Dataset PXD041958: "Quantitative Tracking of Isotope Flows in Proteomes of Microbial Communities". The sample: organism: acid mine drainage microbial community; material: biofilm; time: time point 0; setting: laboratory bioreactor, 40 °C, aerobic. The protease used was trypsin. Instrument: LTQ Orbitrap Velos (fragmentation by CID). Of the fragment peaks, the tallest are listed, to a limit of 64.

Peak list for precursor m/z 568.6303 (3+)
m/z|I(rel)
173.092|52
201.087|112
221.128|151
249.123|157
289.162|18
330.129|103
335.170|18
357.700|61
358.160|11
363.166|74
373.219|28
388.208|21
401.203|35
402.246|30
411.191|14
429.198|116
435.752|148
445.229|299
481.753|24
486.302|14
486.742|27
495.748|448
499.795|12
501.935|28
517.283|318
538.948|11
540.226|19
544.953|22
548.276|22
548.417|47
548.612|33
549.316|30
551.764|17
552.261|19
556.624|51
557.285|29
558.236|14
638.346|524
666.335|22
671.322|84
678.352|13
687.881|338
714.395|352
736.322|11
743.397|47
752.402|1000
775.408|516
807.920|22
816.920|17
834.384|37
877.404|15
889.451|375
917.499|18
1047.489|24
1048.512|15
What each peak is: 373.219 (y3 +PTR); 486.302 (y4 +L); 714.395 (y6 +PM); 357.700 (y6^2); 435.752 (y7^2 +R); 517.283 (y8^2 +Y); 638.346 (y10^2 +EI); 687.881 (y11^2 +V); 752.402 (y12^2 +E); 501.935 (y12^3); 816.920 (y13^2 +E); 544.953 (y13^3); 201.087 (b2 +AE); 330.129 (b3 +E); 429.198 (b4 +V); 558.236 (b5 +E); 671.322 (b6 +I); 834.384 (b7 +Y); 495.748 (b8^2 +R); 666.335 (b11^2 +PML); 743.397 (y12-H2O^2); 807.920 (y13-H2O^2); 411.191 (b4-H2O); 540.226 (b5-H2O); 486.742 (b8-H2O^2); 173.092 (a2); 401.203 (a4); 358.160 (EEV internal)
Candidate sequences:
* AEEVEIYRPMLPTR - 0.99
Modifications: none
Elemental formula: C75H122N20O23S
Monoisotopic mass: 1702.8712 Da
Error: -1.3 ppm
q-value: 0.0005
Measured neutral mass: 1702.869 Da
Order taken from the database: P9-M10, P12-R14